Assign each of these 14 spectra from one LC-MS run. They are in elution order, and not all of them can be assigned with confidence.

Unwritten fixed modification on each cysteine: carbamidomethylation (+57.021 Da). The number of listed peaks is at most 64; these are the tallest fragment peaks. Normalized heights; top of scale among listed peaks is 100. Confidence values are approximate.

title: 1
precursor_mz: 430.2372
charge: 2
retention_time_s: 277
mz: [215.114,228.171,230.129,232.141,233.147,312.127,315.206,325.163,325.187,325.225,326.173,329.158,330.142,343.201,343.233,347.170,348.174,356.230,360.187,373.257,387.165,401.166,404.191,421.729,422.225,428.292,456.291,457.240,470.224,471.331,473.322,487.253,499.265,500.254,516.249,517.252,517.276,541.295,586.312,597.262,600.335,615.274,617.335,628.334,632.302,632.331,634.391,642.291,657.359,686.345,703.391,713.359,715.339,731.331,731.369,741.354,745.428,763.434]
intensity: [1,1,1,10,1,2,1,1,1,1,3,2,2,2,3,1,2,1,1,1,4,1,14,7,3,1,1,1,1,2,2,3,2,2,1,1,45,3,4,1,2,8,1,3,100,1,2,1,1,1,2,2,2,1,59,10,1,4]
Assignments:
632.302: y6
731.369: y7
517.276: y5
404.191: y4
232.141: y2
615.274: y6-NH3
421.729: parent-NH3++
387.165: y4-NH3
628.334: b6
326.173: b3-NH3
713.359: y7-H2O
330.142: y3-NH3
499.265: y5-H2O
500.254: y5-NH3
600.335: a6
343.201: b3
329.158: y3-H2O
401.166: internal DLGD
228.171: b2
428.292: a4
325.187: b3-H2O
456.291: b4
315.206: a3
347.170: y3
215.114: y2-NH3
Leading candidate: KVDLGDGR - 99%
Cleavages seen: 6 of 7 | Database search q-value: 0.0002 | Observed mass: 858.460 Da

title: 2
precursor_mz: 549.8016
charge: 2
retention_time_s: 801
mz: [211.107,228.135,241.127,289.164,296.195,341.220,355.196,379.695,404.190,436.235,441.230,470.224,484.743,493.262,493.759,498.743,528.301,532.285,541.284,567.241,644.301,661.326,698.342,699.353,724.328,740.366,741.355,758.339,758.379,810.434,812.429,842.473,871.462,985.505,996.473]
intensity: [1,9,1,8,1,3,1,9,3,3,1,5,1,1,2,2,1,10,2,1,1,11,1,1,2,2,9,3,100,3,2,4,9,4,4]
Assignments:
758.379: y6
661.326: y5
532.285: y4
228.135: b2
871.462: y7
379.695: y6++
741.355: y6-NH3
289.164: y2
470.224: internal PEKD
985.505: y8
436.235: y7++
404.190: y3
810.434: b7
341.220: b3
541.284: parent-NH3++
740.366: y6-H2O
644.301: y5-NH3
211.107: b2-NH3
355.196: internal PEK
493.262: y8++
484.743: y8-NH3++
Leading candidate: LNIPEKDNR - 99%
Cleavages seen: 7 of 8 | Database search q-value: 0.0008 | Observed mass: 1097.589 Da

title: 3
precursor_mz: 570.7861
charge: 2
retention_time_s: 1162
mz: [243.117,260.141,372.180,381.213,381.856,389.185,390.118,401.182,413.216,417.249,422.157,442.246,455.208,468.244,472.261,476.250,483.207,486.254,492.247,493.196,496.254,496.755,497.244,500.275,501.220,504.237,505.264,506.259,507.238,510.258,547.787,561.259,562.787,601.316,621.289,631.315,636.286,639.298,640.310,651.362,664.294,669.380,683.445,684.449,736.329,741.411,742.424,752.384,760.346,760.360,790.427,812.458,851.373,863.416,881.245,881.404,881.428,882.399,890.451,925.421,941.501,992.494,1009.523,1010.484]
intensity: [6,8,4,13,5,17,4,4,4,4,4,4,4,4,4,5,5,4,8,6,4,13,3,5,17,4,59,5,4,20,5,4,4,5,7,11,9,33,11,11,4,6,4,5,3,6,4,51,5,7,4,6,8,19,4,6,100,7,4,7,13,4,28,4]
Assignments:
881.428: y7
505.264: y8++
752.384: y6
639.298: y5
1009.523: y8
510.258: y4
863.416: y7-H2O
389.185: b3
501.220: internal ELEE
381.213: y3
496.755: y8-NH3++
631.315: b5
492.247: y4-H2O
260.141: b2
621.289: y5-H2O
760.360: b6
243.117: b2-NH3
493.196: internal EEYA
500.275: internal KELE
422.157: internal EEY
372.180: internal ELE
496.254: y8-H2O++
992.494: y8-NH3
Leading candidate: MKELEEYAK - 99%
Cleavages seen: 6 of 8 | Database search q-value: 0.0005 | Observed mass: 1139.558 Da

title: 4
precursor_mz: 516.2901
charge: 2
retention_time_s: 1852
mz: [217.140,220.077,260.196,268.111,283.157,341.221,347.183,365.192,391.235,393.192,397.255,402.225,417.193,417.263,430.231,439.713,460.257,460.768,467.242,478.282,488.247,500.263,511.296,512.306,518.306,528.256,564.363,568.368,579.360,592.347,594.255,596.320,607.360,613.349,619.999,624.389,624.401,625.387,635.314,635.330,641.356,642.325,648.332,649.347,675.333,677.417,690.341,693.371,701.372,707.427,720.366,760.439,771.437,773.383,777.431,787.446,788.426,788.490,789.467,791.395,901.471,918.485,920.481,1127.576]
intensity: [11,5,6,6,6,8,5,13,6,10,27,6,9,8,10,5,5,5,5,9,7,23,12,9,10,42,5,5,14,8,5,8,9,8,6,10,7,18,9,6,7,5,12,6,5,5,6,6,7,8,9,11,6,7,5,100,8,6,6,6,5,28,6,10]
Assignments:
787.446: y6
528.256: internal YLNH
918.485: y7
397.255: y3
365.192: internal LNH
511.296: y4
217.140: a2
624.389: y5
607.360: y5-NH3
260.196: y2
635.330: b5
901.471: y7-NH3
Leading candidate: LMYLNHLK - 99%
Cleavages seen: 6 of 7 | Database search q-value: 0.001 | Observed mass: 1030.566 Da

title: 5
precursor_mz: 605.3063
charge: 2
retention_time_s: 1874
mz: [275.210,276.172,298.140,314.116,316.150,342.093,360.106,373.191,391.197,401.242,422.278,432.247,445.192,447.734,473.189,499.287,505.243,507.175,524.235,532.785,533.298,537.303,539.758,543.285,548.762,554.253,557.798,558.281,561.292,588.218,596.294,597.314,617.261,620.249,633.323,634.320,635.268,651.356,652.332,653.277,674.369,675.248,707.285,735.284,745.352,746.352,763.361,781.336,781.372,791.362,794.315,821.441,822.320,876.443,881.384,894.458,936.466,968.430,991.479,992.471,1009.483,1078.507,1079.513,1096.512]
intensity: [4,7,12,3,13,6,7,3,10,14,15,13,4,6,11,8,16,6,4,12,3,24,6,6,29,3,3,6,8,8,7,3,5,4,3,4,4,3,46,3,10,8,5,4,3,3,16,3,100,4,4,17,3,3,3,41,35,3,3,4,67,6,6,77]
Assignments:
781.372: y6
1096.512: y9
1009.483: y8
652.332: y5
894.458: y7
548.762: y9++
537.303: y4
763.361: y6-H2O
505.243: y8++
422.278: y3
316.150: b3
298.140: b3-H2O
473.189: internal DIED
391.197: y6++
596.294: parent-H2O++
276.172: internal FK
360.106: internal EDD
1079.513: y9-H2O isotope
507.175: internal EDDF
447.734: y7++
342.093: internal EDD-H2O
539.758: y9-H2O++
1078.507: y9-H2O
558.281: b5
992.471: y8-NH3
634.320: y5-H2O
275.210: y2
445.192: internal SDIE
876.443: y7-H2O
991.479: y8-H2O
Leading candidate: LSDIEDDFKK - 99%
Cleavages seen: 8 of 9 | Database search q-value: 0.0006 | Observed mass: 1208.598 Da

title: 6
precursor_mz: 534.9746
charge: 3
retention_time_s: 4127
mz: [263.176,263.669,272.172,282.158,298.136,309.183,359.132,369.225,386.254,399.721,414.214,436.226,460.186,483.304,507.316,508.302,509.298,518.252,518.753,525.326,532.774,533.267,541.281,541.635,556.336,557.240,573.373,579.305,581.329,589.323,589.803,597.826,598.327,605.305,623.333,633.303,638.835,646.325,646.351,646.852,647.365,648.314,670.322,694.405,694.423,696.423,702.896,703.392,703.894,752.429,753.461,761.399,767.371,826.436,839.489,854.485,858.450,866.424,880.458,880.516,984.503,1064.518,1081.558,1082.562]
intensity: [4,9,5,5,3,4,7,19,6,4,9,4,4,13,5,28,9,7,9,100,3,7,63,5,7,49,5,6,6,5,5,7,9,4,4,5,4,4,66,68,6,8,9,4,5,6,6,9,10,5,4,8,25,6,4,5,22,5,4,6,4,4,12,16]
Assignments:
525.326: y4
646.852: y11++ isotope
646.351: y11++
541.281: y9++
557.240: internal PTGWD
508.302: y4-NH3
1081.558: y9
703.894: y12++ 2nd isotope
598.327: y10++ isotope
703.392: y12++ isotope
597.826: y10++
826.436: y6
702.896: y12++
752.429: y13++
507.316: y4-H2O
866.424: y7-NH3
272.172: y2
984.503: y8
623.333: y5-NH3
460.186: internal TGWD
532.774: y9-NH3++
Leading candidate: VVIPLPTGWDPRPR - 99%
Cleavages seen: 9 of 13 | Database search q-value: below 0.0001 | Observed mass: 1601.902 Da

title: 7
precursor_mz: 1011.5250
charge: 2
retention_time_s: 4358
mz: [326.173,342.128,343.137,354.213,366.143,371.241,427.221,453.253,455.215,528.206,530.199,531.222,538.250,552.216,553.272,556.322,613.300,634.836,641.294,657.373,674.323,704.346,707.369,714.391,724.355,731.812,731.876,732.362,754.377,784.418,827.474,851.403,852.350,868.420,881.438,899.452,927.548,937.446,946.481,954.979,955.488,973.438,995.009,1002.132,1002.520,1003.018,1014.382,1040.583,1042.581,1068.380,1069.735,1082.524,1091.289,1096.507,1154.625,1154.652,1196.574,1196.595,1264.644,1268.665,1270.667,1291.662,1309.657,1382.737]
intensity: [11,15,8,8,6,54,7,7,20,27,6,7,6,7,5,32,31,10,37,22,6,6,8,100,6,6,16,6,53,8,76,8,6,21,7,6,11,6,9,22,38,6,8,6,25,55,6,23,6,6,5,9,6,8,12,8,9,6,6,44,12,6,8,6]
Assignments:
714.391: y7
827.474: y8
1003.018: parent-NH3++
371.241: y3
754.377: b6
1268.665: y12
955.488: y17++ isotope
641.294: b5
556.322: y5
613.300: a5
528.206: internal PDEW
1002.520: parent-H2O++
1040.583: y10
657.373: y6
954.979: y17++
868.420: b7
455.215: b4
342.128: internal PDE
1154.625: y11
326.173: b3
634.836: y12++
946.481: y17-NH3++
1096.507: b9
343.137: internal NNN
784.418: y14++
851.403: b7-NH3
354.213: y3-NH3
427.221: a4
Leading candidate: LPDEWLNNNVLGTGQPVR - 99%
Cleavages seen: 13 of 17 | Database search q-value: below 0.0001 | Protein match: Sodefrin repeats A (B3G3Z6) | Observed mass: 2021.035 Da

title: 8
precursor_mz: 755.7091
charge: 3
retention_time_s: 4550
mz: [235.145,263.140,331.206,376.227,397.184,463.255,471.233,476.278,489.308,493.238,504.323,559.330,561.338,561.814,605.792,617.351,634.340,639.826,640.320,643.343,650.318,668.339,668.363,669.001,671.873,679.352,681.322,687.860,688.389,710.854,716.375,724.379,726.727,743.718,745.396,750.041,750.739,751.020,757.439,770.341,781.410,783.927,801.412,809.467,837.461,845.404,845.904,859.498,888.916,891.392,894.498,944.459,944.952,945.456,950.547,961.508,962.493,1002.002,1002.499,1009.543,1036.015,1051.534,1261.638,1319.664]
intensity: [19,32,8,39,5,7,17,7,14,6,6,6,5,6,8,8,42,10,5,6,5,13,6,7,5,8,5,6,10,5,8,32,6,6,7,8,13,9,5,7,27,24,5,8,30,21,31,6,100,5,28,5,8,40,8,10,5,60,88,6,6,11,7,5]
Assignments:
888.916: y17++
1002.499: b19++
1002.002: y19++
945.456: y18++
376.227: b3
263.140: b2
845.904: y16++ isotope
845.404: y16++
235.145: a2
489.308: b4
668.339: y19+++
1051.534: y20++
688.389: y6
617.351: y5
750.041: parent-NH3+++
Leading candidate: YVLISGCDTGFGHGLAIELDK - 65%; alternatively YVLISGCDTGFGHGLALELDK - 25%
Observed mass: 2264.105 Da

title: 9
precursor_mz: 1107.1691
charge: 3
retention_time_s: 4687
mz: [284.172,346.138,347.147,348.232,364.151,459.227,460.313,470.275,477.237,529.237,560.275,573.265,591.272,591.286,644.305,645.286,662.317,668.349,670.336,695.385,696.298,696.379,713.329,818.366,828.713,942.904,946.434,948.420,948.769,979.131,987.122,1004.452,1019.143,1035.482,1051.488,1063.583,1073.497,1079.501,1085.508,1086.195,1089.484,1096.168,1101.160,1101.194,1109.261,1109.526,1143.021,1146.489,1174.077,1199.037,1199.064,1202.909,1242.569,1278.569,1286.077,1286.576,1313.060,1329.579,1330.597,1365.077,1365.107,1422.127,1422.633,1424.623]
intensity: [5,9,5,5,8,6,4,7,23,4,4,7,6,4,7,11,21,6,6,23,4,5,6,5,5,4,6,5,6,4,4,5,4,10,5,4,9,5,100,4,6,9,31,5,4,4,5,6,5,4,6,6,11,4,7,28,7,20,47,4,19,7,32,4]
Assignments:
1101.160: parent-H2O+++
695.385: y6
477.237: b4
662.317: b6
1329.579: y22++
1365.107: y23++
645.286: b6-NH3
1242.569: y20++
346.138: b3-H2O
364.151: b3
644.305: b6-H2O
1313.060: b22++
573.265: b5-H2O
1422.127: y24++
470.275: y4
1286.077: y21++
591.272: b5
946.434: y15++
459.227: b4-H2O
670.336: y11++
818.366: b8-H2O
1051.488: y17-H2O++
284.172: y2
1199.037: y19++
Leading candidate: ESFLNASSSNYIDEMYEQWSKDPQSVHK - 90%
Cleavages seen: 12 of 27 | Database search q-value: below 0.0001 | Observed mass: 3318.485 Da

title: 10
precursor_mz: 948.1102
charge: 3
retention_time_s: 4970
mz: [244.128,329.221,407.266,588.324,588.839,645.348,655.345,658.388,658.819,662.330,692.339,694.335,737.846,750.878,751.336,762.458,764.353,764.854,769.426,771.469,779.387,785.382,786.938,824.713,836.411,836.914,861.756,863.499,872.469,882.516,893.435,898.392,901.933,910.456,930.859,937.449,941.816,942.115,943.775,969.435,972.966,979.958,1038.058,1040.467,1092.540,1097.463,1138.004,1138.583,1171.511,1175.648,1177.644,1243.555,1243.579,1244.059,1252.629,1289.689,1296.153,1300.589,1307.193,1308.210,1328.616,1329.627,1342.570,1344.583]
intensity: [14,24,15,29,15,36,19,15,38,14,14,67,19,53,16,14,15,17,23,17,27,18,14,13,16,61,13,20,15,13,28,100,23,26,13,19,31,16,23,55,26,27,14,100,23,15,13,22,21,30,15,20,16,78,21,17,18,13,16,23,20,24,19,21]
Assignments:
1040.467: y9
898.392: y7
694.335: b14++
969.435: y8
750.878: b15++
658.819: b13++
779.387: b16++
972.966: b20++
901.933: b18++
1171.511: y10
1243.555: y23++
1328.616: y25++
937.449: b19++
1342.570: y12
751.336: y6
836.411: b17++
942.115: parent-H2O+++
244.128: b3
Leading candidate: SVGLPDVHSGYGFAIGNMAAFDYNDPK - 90%
Cleavages seen: 12 of 26 | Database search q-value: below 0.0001 | Observed mass: 2841.309 Da

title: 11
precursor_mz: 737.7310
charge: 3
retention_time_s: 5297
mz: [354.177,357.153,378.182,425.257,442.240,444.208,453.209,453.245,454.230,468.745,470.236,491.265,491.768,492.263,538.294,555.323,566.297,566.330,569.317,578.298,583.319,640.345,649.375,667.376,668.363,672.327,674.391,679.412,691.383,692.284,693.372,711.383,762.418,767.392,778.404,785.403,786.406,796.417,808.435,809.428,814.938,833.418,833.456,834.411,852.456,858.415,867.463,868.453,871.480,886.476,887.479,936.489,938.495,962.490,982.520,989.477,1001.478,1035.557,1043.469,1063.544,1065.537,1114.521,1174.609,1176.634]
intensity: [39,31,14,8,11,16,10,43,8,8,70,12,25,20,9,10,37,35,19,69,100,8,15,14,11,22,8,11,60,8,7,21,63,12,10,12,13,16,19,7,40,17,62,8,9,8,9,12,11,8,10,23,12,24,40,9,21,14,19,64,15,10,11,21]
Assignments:
583.319: b5
470.236: b4
578.298: y5
1063.544: y10
762.418: y7
833.456: y8
691.383: y6
453.245: internal PQQV
814.938: y15++
354.177: internal PQQ
566.297: b5-NH3
566.330: internal PQQVI
357.153: b3
962.490: y9
936.489: b8
1176.634: y11
808.435: b7
667.376: internal PQQVIT
1035.557: b9
378.182: y3
491.265: y4
442.240: a4
871.480: y16++
555.323: a5
453.209: b4-NH3
693.372: y13-H2O++
Leading candidate: NNQLIPQQVITEAALSLCAK - 99%
Cleavages seen: 14 of 19 | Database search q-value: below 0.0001 | Observed mass: 2210.171 Da

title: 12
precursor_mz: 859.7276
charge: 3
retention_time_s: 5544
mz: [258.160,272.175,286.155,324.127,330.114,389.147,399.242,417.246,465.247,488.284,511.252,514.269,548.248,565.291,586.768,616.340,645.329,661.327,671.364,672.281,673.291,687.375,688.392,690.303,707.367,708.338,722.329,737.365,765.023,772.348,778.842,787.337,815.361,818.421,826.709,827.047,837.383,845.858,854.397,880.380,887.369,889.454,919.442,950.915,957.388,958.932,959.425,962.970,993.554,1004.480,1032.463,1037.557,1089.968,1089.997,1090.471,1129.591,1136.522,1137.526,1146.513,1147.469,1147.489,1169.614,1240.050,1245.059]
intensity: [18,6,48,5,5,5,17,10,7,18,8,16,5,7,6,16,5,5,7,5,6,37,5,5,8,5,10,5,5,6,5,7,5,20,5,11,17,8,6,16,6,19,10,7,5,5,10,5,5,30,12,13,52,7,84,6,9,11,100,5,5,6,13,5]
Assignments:
1146.513: y20++
1090.471: y19++ isotope
1089.968: y19++
286.155: b2
687.375: y6
1004.480: y9
818.421: y7
889.454: y8
488.284: y4
258.160: a2
837.383: y15++
399.242: b3
616.340: y5
514.269: b4
880.380: b15++
1032.463: y18++
827.047: y21+++ isotope
1137.526: b20++
959.425: y17++ isotope
417.246: y3
787.337: b13++
586.768: b9++
826.709: y21+++
389.147: internal DAMA
778.842: b13-NH3++
958.932: y17++
661.327: b5
Leading candidate: VWIDFDQMHGNVMDAMAQAIER - 99%
Cleavages seen: 15 of 21 | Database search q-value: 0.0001 | Observed mass: 2576.161 Da

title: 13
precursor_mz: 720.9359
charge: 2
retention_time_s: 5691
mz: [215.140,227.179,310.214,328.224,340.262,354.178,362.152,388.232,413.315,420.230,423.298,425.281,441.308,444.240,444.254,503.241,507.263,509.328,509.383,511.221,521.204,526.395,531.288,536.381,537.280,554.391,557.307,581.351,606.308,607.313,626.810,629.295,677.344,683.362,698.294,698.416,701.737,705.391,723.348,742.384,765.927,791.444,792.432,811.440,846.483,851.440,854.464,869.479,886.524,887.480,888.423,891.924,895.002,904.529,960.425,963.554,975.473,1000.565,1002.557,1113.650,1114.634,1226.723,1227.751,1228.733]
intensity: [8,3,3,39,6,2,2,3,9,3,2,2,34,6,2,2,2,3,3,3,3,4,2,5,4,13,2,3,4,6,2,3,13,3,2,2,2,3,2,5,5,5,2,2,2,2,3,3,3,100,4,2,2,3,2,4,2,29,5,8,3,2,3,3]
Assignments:
887.480: y7
328.224: b3
441.308: b4
1000.565: y8
677.344: y5
554.391: b5
413.315: a4
215.140: b2
1113.650: y9
444.240: y7++
340.262: internal LLI
536.381: b5-H2O
526.395: a5
606.308: y4
420.230: y3
310.214: b3-H2O
1226.723: y10
423.298: b4-H2O
Leading candidate: TLLIIPIAWCLK - 99%
Cleavages seen: 7 of 11 | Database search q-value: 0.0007 | Observed mass: 1439.857 Da

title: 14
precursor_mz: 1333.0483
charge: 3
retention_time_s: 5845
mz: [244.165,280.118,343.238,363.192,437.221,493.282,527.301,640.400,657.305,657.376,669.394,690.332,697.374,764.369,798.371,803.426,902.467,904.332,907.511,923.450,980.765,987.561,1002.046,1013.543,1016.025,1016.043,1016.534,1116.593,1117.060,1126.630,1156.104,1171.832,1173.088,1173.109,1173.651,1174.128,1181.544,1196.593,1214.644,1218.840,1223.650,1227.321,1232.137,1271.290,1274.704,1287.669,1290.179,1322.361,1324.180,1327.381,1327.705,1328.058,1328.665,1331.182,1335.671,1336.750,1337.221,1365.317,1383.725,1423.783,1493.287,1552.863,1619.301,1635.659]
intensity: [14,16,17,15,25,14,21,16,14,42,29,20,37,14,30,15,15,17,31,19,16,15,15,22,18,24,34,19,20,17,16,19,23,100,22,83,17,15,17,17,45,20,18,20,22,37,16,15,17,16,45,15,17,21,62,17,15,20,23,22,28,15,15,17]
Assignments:
1173.109: b21++
1327.705: parent-NH3+++ isotope
697.374: b6
907.511: b8
437.221: b4
1016.043: b18++
1116.593: b20++
1324.180: b25++
1327.381: parent-NH3+++
244.165: y2
Leading candidate: GEIHFLPLNVLEVQNNNVSNISGASPLIDQLQWLPK - 60%
Observed mass: 3996.123 Da

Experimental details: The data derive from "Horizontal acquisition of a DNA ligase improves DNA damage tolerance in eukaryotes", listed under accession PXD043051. The sample under study is from Adineta vaga. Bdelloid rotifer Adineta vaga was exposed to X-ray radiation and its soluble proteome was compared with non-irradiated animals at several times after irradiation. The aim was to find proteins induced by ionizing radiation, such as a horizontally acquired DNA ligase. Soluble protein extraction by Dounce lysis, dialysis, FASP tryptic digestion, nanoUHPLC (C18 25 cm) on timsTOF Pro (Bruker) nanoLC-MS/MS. Digested with trypsin. Instrument for these spectra: timsTOF Pro.